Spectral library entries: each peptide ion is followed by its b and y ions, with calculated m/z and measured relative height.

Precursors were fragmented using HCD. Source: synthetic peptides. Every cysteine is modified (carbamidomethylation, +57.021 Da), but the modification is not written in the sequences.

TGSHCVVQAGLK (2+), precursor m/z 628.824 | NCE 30
{147.113, 38} (y_1); {159.076, 9} (b_2); {246.108, 2} (b_3)
{260.197, 14} (y_2); {317.218, 23} (y_3); {383.167, 27} (b_4)
{388.255, 30} (y_4); {435.200, 6} (b_8^2); {470.719, 8} (b_9^2)
{499.230, 13} (b_10^2); {506.274, 100} (y_9^2); {516.314, 21} (y_5)
{543.198, 25} (b_5); {549.790, 45} (y_10^2); {578.301, 26} (y_11^2)
{615.382, 32} (y_6); {642.266, 23} (b_6); {714.451, 33} (y_7)
{741.335, 24} (b_7); {869.393, 15} (b_8); {874.482, 81} (y_8)
{940.431, 10} (b_9); {997.452, 36} (b_10); {1011.540, 10} (y_9)
{1098.572, 2} (y_10); {1110.536, 16} (b_11)

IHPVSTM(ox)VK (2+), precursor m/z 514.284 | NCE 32
{147.113, 2} (y_1); {251.150, 87} (b_2); {389.212, 8} (y_7^2)
{393.217, 3} (y_3); {457.742, 13} (y_8^2); {494.264, 2} (y_4)
{581.296, 8} (y_5); {680.365, 3} (y_6); {777.417, 100} (y_7)

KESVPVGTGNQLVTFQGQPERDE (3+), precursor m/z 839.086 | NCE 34
{148.060, 5} (y_1); {258.145, 18} (b_2); {263.087, 4} (y_2)
{323.146, 8} (y_5^2); {345.177, 4} (b_3); {419.188, 20} (y_3)
{444.245, 46} (b_4); {479.715, 2} (y_8^2); {485.254, 5} (b_10^2)
{541.298, 5} (b_5); {548.231, 4} (y_4); {549.283, 21} (b_11^2)
{605.825, 10} (b_12^2); {640.366, 14} (b_6); {645.284, 100} (y_5)
{697.388, 6} (b_7); {705.883, 2} (b_14^2); {773.342, 9} (y_6)
{798.436, 5} (b_8); {830.364, 65} (y_7); {855.457, 4} (b_9)
{958.422, 23} (y_8); {969.500, 5} (b_10); {1097.559, 13} (b_11)
{1105.491, 18} (y_9); {1206.539, 34} (y_10); {1210.643, 6} (b_12)
{1305.607, 12} (y_11); {1309.711, 4} (b_13); {1418.691, 1} (y_12)

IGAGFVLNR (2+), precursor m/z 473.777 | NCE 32
{171.113, 38} (b_2); {175.119, 7} (y_1); {242.150, 5} (b_3)
{289.162, 6} (y_2); {299.171, 2} (b_4); {324.695, 1} (y_5^2)
{402.246, 22} (y_3); {501.314, 31} (y_4); {648.383, 17} (y_5)
{705.404, 43} (y_6); {776.441, 33} (y_7); {833.463, 100} (y_8)

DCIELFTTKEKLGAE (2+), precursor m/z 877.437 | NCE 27
{148.060, 25} (y_1); {276.065, 100} (b_2); {389.149, 50} (b_3)
{389.203, 12} (y_4); {517.298, 25} (y_5); {518.192, 100} (b_4)
{618.845, 25} (y_11^2); {631.276, 38} (b_5); {646.341, 25} (y_6)
{683.367, 38} (y_12^2); {739.882, 62} (b_12^2); {768.392, 12} (b_13^2)
{774.436, 25} (y_7); {778.344, 12} (b_6); {803.911, 25} (b_14^2)
{819.924, 25} (y_14^2); {875.483, 38} (y_8); {976.531, 88} (y_9)
{1123.599, 62} (y_10); {1236.683, 25} (y_11); {1365.726, 25} (y_12)

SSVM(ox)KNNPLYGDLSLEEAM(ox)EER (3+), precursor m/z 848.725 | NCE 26
{175.119, 21} (y_1); {274.140, 8} (b_3); {304.162, 9} (y_2)
{389.182, 8} (b_7^2); {421.175, 15} (b_4); {433.204, 13} (y_3)
{437.708, 19} (b_8^2); {494.250, 17} (b_9^2); {575.782, 14} (b_10^2)
{580.240, 16} (y_4); {651.277, 27} (y_5); {661.806, 33} (b_12^2)
{718.348, 10} (b_13^2); {777.356, 45} (b_7); {779.341, 8} (y_13^2)
{780.319, 55} (y_6); {884.409, 21} (y_15^2); {909.362, 84} (y_7)
{987.493, 25} (b_9); {1022.446, 36} (y_8); {1109.478, 100} (y_9)
{1150.556, 23} (b_10); {1222.562, 16} (y_10); {1322.604, 13} (b_12)
{1337.589, 13} (y_11); {1394.610, 49} (y_12); {1435.689, 7} (b_13)
{1557.674, 18} (y_13)

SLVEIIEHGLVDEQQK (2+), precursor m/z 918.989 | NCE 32
{147.113, 15} (y_1); {201.123, 77} (b_2); {275.171, 20} (y_2)
{300.192, 55} (b_3); {403.230, 11} (y_3); {429.234, 100} (b_4)
{527.270, 13} (y_9^2); {532.273, 37} (y_4); {542.318, 45} (b_5)
{591.791, 4} (y_10^2); {647.299, 39} (y_5); {653.356, 3} (b_12^2)
{655.403, 12} (b_6); {704.875, 13} (y_12^2); {746.368, 22} (y_6)
{769.396, 15} (y_13^2); {784.445, 8} (b_7); {818.931, 16} (y_14^2)
{845.936, 1} (b_15^2); {859.452, 13} (y_7); {875.473, 3} (y_15^2)
{916.473, 70} (y_8); {921.504, 16} (b_8); {978.525, 17} (b_9)
{1053.532, 64} (y_9); {1091.609, 20} (b_10); {1182.575, 45} (y_10)
{1190.678, 21} (b_11); {1295.659, 46} (y_11); {1305.705, 20} (b_12)
{1408.743, 16} (y_12); {1434.747, 14} (b_13); {1537.786, 15} (y_13)
{1562.806, 11} (b_14); {1636.854, 4} (y_14); {1690.865, 4} (b_15)

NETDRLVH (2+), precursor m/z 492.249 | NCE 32
{156.077, 100} (y_1); {244.093, 9} (b_2); {255.145, 7} (y_2)
{262.669, 5} (y_4^2); {370.706, 3} (y_6^2); {435.227, 9} (y_7^2)
{524.330, 4} (y_4); {616.269, 10} (b_5); {639.357, 11} (y_5)
{729.353, 15} (b_6); {740.405, 40} (y_6); {828.421, 33} (b_7)
{869.448, 9} (y_7)

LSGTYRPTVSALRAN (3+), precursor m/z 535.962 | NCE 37
{133.061, 5} (y_1); {201.123, 13} (b_2); {204.098, 2} (y_2)
{360.199, 2} (y_3); {464.764, 2} (y_9^2); {473.283, 5} (y_4)
{542.815, 2} (y_10^2); {544.320, 4} (y_5); {624.346, 8} (y_11^2)
{631.352, 12} (y_6); {674.870, 6} (y_12^2); {703.381, 65} (y_13^2)
{730.421, 3} (y_7); {746.897, 100} (y_14^2); {775.410, 2} (b_7)
{831.468, 2} (y_8); {876.457, 1} (b_8); {928.521, 20} (y_9)
{1133.595, 2} (b_11)

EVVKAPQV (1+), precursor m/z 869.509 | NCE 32
{229.118, 36} (b_2); {246.145, 5} (y_2); {328.187, 22} (b_3)
{343.198, 54} (y_3); {414.235, 19} (y_4); {456.282, 19} (b_4)
{527.319, 100} (b_5); {542.330, 15} (y_5); {624.372, 2} (b_6)
{641.398, 4} (y_6); {752.430, 2} (b_7)